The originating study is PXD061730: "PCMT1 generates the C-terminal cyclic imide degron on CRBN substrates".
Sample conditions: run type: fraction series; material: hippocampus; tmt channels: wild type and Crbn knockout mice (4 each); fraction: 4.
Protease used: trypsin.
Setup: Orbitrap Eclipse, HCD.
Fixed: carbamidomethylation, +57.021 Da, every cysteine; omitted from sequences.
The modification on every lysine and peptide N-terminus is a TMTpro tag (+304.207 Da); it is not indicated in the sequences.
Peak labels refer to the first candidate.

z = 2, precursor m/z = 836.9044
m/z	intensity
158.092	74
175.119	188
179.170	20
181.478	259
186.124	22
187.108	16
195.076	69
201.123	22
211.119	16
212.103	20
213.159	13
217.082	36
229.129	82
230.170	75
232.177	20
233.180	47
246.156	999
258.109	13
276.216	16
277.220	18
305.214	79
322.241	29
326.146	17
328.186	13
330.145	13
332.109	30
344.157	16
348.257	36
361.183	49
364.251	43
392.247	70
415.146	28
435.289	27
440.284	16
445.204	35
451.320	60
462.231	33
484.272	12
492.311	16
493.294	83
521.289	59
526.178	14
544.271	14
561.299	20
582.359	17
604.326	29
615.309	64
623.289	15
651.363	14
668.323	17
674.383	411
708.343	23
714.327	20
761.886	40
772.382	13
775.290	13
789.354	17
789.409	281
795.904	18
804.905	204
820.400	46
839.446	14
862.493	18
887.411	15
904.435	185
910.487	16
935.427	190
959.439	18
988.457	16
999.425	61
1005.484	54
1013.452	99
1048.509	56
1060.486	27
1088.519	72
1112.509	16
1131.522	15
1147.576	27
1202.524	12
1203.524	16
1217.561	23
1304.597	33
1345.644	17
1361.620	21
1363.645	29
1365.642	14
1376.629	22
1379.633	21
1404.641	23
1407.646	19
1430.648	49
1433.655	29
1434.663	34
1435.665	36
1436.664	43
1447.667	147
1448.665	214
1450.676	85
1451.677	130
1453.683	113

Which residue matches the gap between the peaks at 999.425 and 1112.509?
gap=113.084; residue=leucine or isoleucine (L/I); residue mass=113.084

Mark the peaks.
y1 175.12, y2 246.16, y3 361.18, y4 462.23, y5 561.30, y6 674.38, y7 789.41, y8 904.44, y9 1005.48, b1 392.25, b2 521.29, b3 668.32, b6 999.43, b7 1112.51, y1-NH3 158.09, y2-NH3 229.13, y3-NH3 344.16, y4-NH3 445.20, y5-NH3 544.27, y7-NH3 772.38, y8-NH3 887.41, y9-NH3 988.46, y10-CH4SO 1088.52, y11-CH4SO 1217.56, b3-CH4SO 604.33, b5-CH4SO 820.40, b6-CH4SO 935.43, b7-CH4SO 1048.51, b8-CH4SO 1147.58, b10-CH4SO 1363.65, a1 364.25, a2 493.29, prec-CH4SO++ 804.91, int. VT 201.12, int. LV 213.16, int. TD 217.08, int. DLV 328.19, int. TDD 332.11, cleaved tag 305.21

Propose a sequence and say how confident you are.
  SEM(+15.99)TDDLVTDAR - 99%

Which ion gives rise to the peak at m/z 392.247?
Peak at m/z 392.247, assigned b1: the first residue (S), charge 1+.

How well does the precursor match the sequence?
The mass error is -0.2 ppm, as the calculated m/z is 836.9046.

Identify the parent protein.
FAD-linked sulfhydryl oxidase ALR (Gfer, P56213, Mus musculus), residues 25 to 36.